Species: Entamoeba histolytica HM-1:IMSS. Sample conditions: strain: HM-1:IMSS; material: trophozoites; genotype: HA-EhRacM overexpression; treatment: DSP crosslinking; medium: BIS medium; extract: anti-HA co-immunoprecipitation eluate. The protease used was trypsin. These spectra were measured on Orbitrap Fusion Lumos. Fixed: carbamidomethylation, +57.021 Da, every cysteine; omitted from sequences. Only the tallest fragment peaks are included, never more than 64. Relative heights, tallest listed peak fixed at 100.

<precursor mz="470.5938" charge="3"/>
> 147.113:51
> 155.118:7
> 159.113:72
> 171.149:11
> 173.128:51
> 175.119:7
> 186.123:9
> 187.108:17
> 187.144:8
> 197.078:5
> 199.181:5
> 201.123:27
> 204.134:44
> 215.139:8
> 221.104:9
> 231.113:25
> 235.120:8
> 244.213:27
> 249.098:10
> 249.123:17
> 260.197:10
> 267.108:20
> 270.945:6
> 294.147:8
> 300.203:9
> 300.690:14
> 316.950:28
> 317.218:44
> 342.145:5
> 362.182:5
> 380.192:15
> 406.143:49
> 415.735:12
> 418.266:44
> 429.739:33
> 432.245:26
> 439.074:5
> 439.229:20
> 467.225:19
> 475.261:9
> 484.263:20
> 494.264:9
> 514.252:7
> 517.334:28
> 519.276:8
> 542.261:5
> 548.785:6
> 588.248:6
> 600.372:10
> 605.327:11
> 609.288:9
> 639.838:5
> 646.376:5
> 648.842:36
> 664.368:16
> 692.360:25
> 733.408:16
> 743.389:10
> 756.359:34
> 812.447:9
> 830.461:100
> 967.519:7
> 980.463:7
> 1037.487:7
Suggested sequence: LSLEHPSTLN[+0.9840]GLK
ID confidence: firm
Mods: deamidation on N10
Chemical formula: C62H104N16O21
Precursor error: +2.4 ppm
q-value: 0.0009
Protein's organism: Entamoeba histolytica
Precursor neutral mass: 1408.760 Da
Matched peaks:
> 147.113:51 <y1>
> 155.118:7 <unknown>
> 159.113:72 <y3++>
> 171.149:11 <unknown>
> 173.128:51 <a2>
> 175.119:7 <unknown>
> 186.123:9 <unknown>
> 187.108:17 <unknown>
> 187.144:8 <internal-TL-CO>
> 197.078:5 <unknown>
> 199.181:5 <unknown>
> 201.123:27 <b2>
> 204.134:44 <unknown>
> 215.139:8 <internal-TL>
> 221.104:9 <unknown>
> 231.113:25 <unknown>
> 235.120:8 <internal-HP>
> 244.213:27 <unknown>
> 249.098:10 <internal-EH-H2O>
> 249.123:17 <unknown>
> 260.197:10 <y2>
> 267.108:20 <internal-EH>
> 270.945:6 <unknown>
> 294.147:8 <unknown>
> 300.203:9 <unknown>
> 300.690:14 <unknown>
> 316.950:28 <unknown>
> 317.218:44 <y3>
> 342.145:5 <unknown>
> 362.182:5 <internal-LEH-H2O>
> 380.192:15 <internal-LEH>
> 406.143:49 <unknown>
> 415.735:12 <y8++>
> 418.266:44 <unknown>
> 429.739:33 <unknown>
> 432.245:26 <y4>
> 439.074:5 <unknown>
> 439.229:20 <unknown>
> 467.225:19 <internal-SLEH>
> 475.261:9 <y9-H2O++>
> 484.263:20 <y9++>
> 494.264:9 <unknown>
> 514.252:7 <internal-PSTLN[+0.9840]>
> 517.334:28 <unknown>
> 519.276:8 <unknown>
> 542.261:5 <unknown>
> 548.785:6 <y10++>
> 588.248:6 <unknown>
> 600.372:10 <unknown>
> 605.327:11 <y11++>
> 609.288:9 <unknown>
> 639.838:5 <y12-H2O++>
> 646.376:5 <y6>
> 648.842:36 <y12++>
> 664.368:16 <unknown>
> 692.360:25 <unknown>
> 733.408:16 <y7>
> 743.389:10 <unknown>
> 756.359:34 <unknown>
> 812.447:9 <y8-H2O>
> 830.461:100 <y8>
> 967.519:7 <y9>
> 980.463:7 <unknown>
> 1037.487:7 <unknown>